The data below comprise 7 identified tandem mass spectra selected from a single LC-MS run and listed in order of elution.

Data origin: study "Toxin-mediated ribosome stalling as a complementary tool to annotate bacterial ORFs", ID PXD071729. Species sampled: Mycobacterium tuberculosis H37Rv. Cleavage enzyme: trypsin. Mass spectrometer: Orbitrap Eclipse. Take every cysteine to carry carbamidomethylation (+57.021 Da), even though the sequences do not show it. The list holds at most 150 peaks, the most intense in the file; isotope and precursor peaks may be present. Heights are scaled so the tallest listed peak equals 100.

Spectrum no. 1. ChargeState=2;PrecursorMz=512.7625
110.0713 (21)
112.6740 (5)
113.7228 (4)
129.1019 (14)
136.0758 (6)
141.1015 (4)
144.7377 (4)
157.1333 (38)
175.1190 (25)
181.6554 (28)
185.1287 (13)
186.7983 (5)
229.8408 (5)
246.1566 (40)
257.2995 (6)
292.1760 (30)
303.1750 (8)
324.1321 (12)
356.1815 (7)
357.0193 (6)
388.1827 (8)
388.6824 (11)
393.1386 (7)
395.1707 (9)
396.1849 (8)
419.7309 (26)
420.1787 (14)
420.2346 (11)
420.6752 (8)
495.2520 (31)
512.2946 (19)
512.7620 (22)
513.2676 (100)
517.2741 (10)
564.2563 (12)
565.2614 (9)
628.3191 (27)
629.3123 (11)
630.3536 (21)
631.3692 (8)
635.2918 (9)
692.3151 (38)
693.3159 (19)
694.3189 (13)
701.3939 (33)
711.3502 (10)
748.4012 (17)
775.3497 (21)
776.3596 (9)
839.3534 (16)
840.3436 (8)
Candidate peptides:
- HEGAGVDIAR - strong
Theoretical neutral mass: 1023.5098 Da
Precursor neutral mass: 1023.510 Da
Peaks accounted for:
y1: 175.1190
y2: 246.1566
y6: 630.3536
y7: 701.3939
b3: 324.1321
b4: 395.1707
precursor^2: 512.7620
immonium H: 110.0713

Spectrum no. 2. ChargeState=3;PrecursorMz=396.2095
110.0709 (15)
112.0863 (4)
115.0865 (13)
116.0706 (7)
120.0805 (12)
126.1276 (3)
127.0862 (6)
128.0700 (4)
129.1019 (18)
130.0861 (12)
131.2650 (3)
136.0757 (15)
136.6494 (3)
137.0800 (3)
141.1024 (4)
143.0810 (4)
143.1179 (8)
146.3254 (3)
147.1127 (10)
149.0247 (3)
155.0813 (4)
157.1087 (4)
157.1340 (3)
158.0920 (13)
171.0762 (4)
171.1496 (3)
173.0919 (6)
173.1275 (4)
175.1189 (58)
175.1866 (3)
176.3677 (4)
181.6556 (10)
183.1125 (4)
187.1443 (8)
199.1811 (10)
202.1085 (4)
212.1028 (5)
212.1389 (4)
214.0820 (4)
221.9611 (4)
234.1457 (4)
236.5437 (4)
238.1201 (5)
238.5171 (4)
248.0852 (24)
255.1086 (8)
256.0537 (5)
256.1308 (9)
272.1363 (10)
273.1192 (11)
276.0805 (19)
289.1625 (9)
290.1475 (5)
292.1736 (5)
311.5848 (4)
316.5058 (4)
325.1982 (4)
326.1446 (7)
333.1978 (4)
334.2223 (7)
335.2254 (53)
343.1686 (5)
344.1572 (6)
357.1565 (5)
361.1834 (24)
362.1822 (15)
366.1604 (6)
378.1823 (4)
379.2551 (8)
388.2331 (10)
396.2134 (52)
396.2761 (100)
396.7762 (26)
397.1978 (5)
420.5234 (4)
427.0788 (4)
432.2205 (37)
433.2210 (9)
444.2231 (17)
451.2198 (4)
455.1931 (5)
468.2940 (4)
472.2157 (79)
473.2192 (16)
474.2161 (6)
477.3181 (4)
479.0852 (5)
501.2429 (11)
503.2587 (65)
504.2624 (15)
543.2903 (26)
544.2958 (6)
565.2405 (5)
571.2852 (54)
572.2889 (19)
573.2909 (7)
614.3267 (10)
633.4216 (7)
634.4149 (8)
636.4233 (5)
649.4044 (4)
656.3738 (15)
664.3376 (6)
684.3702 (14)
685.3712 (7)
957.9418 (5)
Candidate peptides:
- DRAEVIAAADR - very strong
Theoretical neutral mass: 1185.6102 Da
Precursor neutral mass: 1185.607 Da
Peaks accounted for:
y1: 175.1189
y2: 290.1475
y3: 361.1834
y4: 432.2205
y5: 503.2587
b2: 272.1363
b4: 472.2157
b5: 571.2852
b6: 684.3702
y1-18: 157.1087
y1-17: 158.0920
y2-17: 273.1192
y3-17: 344.1572
b2-17: 255.1086
b3-17: 326.1446
b4-17: 455.1931
a4: 444.2231
a5: 543.2903
a6: 656.3738
precursor^3: 396.2134
int AA-28: 115.0865
int AA: 143.0810
immonium R-17: 112.0863
y4+i: 433.2210
b4+i: 473.2192
y5+i: 504.2624
a5+i: 544.2958
b5+i: 572.2889
b5+2i: 573.2909
b6+i: 685.3712

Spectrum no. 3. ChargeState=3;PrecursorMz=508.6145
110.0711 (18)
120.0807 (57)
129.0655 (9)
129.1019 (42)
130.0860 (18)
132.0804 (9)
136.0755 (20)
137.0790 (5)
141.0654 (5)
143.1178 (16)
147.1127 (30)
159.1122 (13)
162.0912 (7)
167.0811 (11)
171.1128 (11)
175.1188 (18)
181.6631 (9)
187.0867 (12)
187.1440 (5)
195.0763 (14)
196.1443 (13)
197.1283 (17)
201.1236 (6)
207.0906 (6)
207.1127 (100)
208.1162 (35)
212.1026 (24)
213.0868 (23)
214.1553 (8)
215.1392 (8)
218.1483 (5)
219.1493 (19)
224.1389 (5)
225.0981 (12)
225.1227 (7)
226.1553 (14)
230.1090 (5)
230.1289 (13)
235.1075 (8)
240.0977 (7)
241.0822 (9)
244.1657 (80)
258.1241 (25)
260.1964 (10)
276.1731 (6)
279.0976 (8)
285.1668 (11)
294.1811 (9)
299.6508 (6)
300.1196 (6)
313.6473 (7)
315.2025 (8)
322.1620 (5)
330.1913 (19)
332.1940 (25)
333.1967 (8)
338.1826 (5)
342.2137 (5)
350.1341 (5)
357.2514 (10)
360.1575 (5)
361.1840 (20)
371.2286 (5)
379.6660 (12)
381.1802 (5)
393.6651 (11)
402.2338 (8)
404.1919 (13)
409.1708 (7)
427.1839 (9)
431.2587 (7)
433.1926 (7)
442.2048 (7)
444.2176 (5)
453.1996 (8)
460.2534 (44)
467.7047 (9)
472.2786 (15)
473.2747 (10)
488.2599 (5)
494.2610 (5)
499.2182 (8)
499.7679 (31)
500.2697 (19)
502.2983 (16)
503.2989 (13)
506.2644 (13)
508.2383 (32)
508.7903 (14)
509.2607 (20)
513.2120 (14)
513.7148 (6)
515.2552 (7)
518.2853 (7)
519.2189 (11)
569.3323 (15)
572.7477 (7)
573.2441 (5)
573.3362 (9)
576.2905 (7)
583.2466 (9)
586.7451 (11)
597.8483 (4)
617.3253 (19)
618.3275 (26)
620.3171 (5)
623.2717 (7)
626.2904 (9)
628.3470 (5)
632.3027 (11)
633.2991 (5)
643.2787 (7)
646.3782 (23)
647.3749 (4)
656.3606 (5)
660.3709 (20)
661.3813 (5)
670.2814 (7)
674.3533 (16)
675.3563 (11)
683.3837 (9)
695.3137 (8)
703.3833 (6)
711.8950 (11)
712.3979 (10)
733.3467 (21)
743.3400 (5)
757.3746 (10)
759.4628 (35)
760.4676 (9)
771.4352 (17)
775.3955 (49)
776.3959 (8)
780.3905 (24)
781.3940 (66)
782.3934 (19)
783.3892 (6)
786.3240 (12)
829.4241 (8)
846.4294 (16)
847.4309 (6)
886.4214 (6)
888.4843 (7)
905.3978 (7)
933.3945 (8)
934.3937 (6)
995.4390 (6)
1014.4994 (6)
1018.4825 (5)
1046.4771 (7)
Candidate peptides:
- TGGNTVRPLLAGPDR - strong
Theoretical neutral mass: 1522.8216 Da
Precursor neutral mass: 1522.822 Da
Peaks accounted for:
y1: 175.1188
y4: 444.2176
y5: 515.2552
y6: 628.3470
y11^2: 597.8483
y13^2: 683.3837
y14^2: 711.8950
y14-17^2: 703.3833
b2-18: 141.0654
y14^2+i: 712.3979
Likely also present: SFYDAVGGAK (2+, m/z 507.75): y1 147.1127, y2 218.1483, b2 235.1075, y4 332.1940, y5 431.2587, y6 502.2983, y7 617.3253, y8 780.3905

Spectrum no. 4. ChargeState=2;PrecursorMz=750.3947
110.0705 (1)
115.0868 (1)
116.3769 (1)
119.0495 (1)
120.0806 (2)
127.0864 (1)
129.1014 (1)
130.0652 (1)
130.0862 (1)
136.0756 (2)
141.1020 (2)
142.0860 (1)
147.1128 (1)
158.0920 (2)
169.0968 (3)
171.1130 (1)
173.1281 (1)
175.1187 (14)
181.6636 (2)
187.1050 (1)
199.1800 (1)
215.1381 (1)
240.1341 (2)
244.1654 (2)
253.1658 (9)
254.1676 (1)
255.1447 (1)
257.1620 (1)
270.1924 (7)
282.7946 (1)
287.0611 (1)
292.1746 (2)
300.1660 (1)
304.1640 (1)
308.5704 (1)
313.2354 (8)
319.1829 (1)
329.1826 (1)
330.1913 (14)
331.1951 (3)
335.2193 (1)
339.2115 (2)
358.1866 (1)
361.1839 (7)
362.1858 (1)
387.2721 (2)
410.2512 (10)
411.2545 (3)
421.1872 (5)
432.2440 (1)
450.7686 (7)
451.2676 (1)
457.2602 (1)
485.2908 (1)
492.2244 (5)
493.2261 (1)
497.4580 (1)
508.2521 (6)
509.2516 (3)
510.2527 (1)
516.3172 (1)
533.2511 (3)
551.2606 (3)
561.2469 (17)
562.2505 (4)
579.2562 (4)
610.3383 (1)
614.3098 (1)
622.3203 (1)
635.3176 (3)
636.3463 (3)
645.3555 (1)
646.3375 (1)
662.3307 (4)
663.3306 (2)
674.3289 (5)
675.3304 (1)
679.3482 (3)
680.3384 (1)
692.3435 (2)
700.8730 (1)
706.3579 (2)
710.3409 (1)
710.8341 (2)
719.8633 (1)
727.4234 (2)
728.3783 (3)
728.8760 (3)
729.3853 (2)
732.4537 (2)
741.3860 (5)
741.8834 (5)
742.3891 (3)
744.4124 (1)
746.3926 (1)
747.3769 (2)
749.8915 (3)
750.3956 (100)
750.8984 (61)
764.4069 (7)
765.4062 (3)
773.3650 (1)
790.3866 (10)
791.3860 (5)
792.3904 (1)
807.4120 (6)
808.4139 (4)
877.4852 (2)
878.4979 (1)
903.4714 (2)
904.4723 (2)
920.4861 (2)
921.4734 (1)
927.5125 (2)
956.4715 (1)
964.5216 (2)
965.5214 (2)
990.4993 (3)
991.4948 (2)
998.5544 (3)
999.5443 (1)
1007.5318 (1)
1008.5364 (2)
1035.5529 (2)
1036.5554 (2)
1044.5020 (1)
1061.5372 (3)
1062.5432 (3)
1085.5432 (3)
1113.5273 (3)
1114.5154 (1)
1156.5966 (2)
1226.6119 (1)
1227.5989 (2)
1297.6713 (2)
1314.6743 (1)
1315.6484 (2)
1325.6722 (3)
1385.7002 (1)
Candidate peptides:
- PAASASDRVEELVR - very strong
Theoretical neutral mass: 1498.7740 Da
Precursor neutral mass: 1498.775 Da
Peaks accounted for:
y1: 175.1187
y3: 387.2721
y4: 516.3172
y5: 645.3555
y6: 744.4124
y7^2: 450.7686
b2: 169.0968
b3: 240.1341
b11: 1113.5273
b12: 1226.6119
b13: 1325.6722
y1-17: 158.0920
y2-17: 257.1620
y9-17: 1085.5432
y10-17: 1156.5966
y11-17^2: 622.3203
y12-17: 1314.6743
y13-17: 1385.7002
a2: 141.1020
a13: 1297.6713
precursor-18^2: 741.3860
precursor-17^2: 741.8834
precursor^2: 750.3956
y7^2+i: 451.2676
precursor-17^2+i: 742.3891
precursor^2+i: 750.8984

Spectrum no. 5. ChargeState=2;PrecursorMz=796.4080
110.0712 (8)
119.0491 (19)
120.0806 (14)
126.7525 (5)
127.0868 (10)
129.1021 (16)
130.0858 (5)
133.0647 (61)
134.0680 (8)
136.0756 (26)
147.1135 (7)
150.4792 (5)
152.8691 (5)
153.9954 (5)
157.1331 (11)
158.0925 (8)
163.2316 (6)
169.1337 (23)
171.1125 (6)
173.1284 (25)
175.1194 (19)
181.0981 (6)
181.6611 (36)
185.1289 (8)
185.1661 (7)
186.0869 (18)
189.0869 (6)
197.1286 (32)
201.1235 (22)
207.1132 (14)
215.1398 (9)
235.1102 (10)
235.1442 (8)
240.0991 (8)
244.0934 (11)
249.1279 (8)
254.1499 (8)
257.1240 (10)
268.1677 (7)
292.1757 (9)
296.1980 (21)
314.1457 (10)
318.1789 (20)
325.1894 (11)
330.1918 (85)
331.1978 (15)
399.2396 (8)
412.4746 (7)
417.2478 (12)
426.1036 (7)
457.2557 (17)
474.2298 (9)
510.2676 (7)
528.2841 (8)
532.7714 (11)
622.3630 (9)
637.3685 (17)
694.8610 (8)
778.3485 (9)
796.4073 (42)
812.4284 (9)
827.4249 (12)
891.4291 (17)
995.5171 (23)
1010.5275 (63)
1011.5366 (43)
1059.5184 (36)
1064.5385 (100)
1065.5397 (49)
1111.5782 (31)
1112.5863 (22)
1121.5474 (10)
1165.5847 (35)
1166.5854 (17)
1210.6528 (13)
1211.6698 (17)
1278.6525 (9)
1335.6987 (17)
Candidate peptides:
- NAAGLTPGSADLSYVR - strong
Theoretical neutral mass: 1590.8002 Da
Precursor neutral mass: 1590.801 Da
Peaks accounted for:
y1: 175.1194
y5: 637.3685
y10: 1064.5385
y10^2: 532.7714
y11: 1165.5847
y12: 1278.6525
y13: 1335.6987
b2: 186.0869
b3: 257.1240
b4: 314.1457
b6: 528.2841
y14-18^2: 694.8610
b3-17: 240.0991
b6-18: 510.2676
a2: 158.0925
precursor^2: 796.4073
immonium Y: 136.0756
y10+i: 1065.5397
y11+i: 1166.5854

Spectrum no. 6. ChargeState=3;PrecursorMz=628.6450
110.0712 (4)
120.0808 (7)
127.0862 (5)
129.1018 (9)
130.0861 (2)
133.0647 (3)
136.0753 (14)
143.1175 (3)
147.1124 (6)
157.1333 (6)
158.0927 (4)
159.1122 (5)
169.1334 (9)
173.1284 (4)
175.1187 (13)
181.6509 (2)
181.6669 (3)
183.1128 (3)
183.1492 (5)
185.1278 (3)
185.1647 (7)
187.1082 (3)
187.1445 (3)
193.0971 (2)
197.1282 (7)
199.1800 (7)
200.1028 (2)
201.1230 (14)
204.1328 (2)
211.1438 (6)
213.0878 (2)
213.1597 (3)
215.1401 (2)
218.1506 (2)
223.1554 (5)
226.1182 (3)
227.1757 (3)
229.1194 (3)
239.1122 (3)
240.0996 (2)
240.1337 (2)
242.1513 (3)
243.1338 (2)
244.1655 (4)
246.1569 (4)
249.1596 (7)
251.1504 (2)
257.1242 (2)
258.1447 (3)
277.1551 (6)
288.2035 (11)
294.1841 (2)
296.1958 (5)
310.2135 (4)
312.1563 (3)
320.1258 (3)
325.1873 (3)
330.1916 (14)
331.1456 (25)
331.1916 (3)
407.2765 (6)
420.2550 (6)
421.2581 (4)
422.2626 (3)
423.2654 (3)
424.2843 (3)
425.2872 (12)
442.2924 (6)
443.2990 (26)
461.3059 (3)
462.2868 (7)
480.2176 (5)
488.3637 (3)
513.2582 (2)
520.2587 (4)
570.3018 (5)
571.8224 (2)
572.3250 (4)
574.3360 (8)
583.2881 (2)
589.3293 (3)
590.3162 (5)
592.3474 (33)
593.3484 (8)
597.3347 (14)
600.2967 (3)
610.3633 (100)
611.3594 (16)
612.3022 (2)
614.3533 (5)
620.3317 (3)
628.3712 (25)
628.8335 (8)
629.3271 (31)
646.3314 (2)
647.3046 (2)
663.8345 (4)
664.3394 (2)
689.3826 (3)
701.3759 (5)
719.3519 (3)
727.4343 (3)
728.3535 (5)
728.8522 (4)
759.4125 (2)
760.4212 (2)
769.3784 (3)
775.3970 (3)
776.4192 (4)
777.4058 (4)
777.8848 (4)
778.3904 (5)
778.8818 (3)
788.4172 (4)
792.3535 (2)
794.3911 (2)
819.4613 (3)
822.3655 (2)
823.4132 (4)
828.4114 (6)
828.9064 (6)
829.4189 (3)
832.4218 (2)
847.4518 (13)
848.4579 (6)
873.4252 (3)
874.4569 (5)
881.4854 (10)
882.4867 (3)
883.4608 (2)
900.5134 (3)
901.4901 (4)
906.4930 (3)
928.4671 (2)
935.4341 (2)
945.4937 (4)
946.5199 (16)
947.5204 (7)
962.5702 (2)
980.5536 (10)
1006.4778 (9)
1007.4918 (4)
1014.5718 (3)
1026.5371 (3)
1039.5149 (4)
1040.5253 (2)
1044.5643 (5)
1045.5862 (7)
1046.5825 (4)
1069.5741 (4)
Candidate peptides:
- DITVEMRPPTDDEPIR - strong
Theoretical neutral mass: 1882.9095 Da
Precursor neutral mass: 1882.913 Da
Peaks accounted for:
y1: 175.1187
y2: 288.2035
y11^2: 663.8345
y12^2: 728.3535
y13^2: 777.8848
y14^2: 828.4114
b2: 229.1194
b9: 1039.5149
b9^2: 520.2587
y1-17: 158.0927
y5-17: 612.3022
y12-18^2: 719.3519
y13-17^2: 769.3784
b3-18: 312.1563
a2: 201.1230
y11^2+i: 664.3394
y12^2+i: 728.8522
y13^2+i: 778.3904
y14^2+i: 828.9064
b9+i: 1040.5253

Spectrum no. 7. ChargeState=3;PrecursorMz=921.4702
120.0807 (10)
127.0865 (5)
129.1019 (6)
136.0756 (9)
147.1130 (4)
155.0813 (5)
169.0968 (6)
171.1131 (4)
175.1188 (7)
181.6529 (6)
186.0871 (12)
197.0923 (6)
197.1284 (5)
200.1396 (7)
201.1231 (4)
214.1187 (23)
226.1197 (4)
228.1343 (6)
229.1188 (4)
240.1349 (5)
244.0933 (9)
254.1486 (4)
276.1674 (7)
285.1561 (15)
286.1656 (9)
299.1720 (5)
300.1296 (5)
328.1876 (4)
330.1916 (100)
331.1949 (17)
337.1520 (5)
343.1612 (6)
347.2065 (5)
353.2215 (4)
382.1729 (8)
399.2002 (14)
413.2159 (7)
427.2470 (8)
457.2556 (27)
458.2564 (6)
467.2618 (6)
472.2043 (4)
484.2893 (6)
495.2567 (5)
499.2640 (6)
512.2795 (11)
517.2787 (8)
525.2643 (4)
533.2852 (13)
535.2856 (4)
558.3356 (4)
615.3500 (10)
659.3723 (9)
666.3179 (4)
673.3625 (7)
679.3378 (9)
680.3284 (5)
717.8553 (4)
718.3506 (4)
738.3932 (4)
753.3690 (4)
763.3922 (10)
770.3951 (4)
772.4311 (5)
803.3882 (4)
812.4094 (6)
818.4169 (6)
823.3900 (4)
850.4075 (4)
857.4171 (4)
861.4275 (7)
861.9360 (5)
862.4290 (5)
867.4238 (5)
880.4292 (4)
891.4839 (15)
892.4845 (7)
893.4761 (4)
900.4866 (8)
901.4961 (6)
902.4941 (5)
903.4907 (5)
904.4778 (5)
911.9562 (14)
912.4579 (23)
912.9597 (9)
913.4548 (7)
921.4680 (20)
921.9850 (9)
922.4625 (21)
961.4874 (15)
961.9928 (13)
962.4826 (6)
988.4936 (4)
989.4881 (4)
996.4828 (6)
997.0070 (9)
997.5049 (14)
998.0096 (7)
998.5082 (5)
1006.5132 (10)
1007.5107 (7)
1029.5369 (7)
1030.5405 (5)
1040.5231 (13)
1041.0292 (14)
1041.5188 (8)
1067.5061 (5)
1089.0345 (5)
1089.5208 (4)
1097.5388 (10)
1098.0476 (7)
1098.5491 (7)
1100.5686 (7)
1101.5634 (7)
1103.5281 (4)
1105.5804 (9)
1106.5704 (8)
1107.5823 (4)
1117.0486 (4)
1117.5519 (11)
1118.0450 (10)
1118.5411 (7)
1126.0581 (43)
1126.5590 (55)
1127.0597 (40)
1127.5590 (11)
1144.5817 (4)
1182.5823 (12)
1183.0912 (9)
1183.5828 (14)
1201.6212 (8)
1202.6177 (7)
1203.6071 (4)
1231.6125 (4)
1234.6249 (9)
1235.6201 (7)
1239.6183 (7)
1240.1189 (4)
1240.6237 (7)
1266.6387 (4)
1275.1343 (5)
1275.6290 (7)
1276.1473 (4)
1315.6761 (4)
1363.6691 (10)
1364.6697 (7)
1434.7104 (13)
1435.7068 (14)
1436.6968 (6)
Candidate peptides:
- VNANIGNSAVTSSIAEEVDKMVWATR - strong
Theoretical neutral mass: 2761.3705 Da
Precursor neutral mass: 2761.389 Da
Peaks accounted for:
y1: 175.1188
y2: 276.1674
y3: 347.2065
y4: 533.2852
y6: 763.3922
y7: 891.4839
y8: 1006.5132
y9: 1105.5804
y10: 1234.6249
y11: 1363.6691
y12: 1434.7104
y12^2: 717.8553
y15^2: 861.4275
y16^2: 911.9562
y17^2: 961.4874
y18^2: 997.0070
y19^2: 1040.5231
y20^2: 1097.5388
y21^2: 1126.0581
y22^2: 1182.5823
y23^2: 1239.6183
y24^2: 1275.1343
b2: 214.1187
b3: 285.1561
b4: 399.2002
b5: 512.2795
y8-18: 988.4936
y20-17^2: 1089.0345
y21-18^2: 1117.0486
y21-17^2: 1117.5519
y24-17^2: 1266.6387
b2-17: 197.0923
b4-17: 382.1729
b5-17: 495.2567
b7-17: 666.3179
a5: 484.2893
precursor^3: 921.4680
int IG: 171.1131
int NA: 186.0871
int NI-28: 200.1396
int VT: 201.1231
int NI: 228.1343
int ANI: 299.1720
int NAN: 300.1296
int NANI: 413.2159
y12^2+i: 718.3506
y15^2+i: 861.9360
y7+i: 892.4845
y16^2+i: 912.4579
y16^2+2i: 912.9597
y16^2+3i: 913.4548
y17^2+i: 961.9928
y8-18+i: 989.4881
y18^2+i: 997.5049
y18^2+2i: 998.0096
y18^2+3i: 998.5082
y8+i: 1007.5107
y19^2+i: 1041.0292
y20^2+i: 1098.0476
y20^2+2i: 1098.5491
y21-17^2+i: 1118.0450
y21-17^2+2i: 1118.5411
y21^2+i: 1126.5590
y21^2+2i: 1127.0597
y21^2+3i: 1127.5590
y22^2+i: 1183.0912
y22^2+2i: 1183.5828
y10+i: 1235.6201
y23^2+i: 1240.1189
y23^2+2i: 1240.6237
y24^2+i: 1275.6290
y11+i: 1364.6697
y12+i: 1435.7068
Likely also present: IDVVFNNAGVSLVGPVDAETFLDDTR (3+, m/z 921.80): b2 229.1188, b3 328.1876, y7 867.4238, b10 1029.5369, y9 1067.5061